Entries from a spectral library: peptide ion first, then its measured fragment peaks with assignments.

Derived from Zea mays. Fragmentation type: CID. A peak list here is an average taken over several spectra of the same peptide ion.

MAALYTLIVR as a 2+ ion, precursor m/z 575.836
203.081	7	b2
274.116	16	b3
359.205	5	a4
387.198	6	b4
387.265	7	y3
451.260	4	?
473.195	3	?
500.346	10	y4
601.394	51	y5
614.318	5	?
746.446	3	y6-H2O
747.434	3	y6-NH3
764.456	100	y6
877.540	47	y7
948.574	55	y8
1019.612	23	y9
Estimated confidence: 99%